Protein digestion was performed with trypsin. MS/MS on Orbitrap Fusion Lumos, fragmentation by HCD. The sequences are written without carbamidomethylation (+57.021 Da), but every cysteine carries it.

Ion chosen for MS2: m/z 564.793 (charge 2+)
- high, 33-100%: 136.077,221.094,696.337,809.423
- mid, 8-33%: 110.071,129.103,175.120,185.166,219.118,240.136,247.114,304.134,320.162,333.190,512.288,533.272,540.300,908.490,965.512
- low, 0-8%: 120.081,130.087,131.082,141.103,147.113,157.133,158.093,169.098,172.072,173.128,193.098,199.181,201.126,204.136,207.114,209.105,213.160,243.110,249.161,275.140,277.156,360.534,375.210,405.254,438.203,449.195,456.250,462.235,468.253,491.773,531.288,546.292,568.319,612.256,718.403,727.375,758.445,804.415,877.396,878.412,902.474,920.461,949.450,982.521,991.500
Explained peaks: 175.120 is y1 +R | 333.190 is y3 +GT | 462.235 is y4 +E | 533.272 is y5 +A | 696.337 is y6 +Y | 809.423 is y7 +I | 908.490 is y8 +V | 965.512 is y9 +G | 221.094 is b2 +YG | 320.162 is b3 +V | 158.093 is y1-NH3 | 193.098 is a2 | 185.166 is int. VI-CO | 213.160 is int. VI | 249.161 is int. IY-CO | 277.156 is int. IY | 136.077 is immonium Y
Putative IDs:
  YGVIYAEGTR (99%)
Modified residues: none
Formula: C51H77N13O16
Theoretical neutral mass: 1127.5611 Da
Matched intensity: 62%
Bond coverage: 8 of 9
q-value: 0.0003
Neutral mass: 1127.571 Da